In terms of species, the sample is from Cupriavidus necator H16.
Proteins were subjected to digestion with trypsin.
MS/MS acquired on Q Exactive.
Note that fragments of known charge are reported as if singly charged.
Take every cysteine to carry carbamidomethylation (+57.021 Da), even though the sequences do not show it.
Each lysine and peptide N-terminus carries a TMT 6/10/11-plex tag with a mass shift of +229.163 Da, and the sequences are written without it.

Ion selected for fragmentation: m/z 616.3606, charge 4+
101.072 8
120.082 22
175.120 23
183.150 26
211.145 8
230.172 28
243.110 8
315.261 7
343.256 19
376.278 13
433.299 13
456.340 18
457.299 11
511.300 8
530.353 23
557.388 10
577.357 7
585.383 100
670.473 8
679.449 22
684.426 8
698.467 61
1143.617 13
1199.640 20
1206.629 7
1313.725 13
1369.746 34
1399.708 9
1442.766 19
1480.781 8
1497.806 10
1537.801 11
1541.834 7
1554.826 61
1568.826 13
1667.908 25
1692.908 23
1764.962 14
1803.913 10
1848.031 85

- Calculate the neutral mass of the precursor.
  Evaluating 4 × (m/z − 1.00728) gives 2461.413 Da.

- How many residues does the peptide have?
  Residue count: 17.

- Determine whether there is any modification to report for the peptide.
  No.

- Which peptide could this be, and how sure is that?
  1) LLEIPLGQGINQYDFKR 0.99

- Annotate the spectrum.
  y1 = 175.120, y3 = 679.449, y7 = 1199.640, y9 = 1369.746, y10 = 1497.806, y11 = 1554.826, y12 = 1667.908, y13 = 1764.962, b1 = 343.256, b2 = 456.340, b3 = 585.383, b4 = 698.467, y10-NH3 = 1480.781, y11-NH3 = 1537.801, a1 = 315.261, a3 = 557.388, a4 = 670.473, int. IP-CO = 183.150, int. IP = 211.145, int. NQ = 243.110, Q immonium = 101.072, F immonium = 120.082, intact tag = 230.172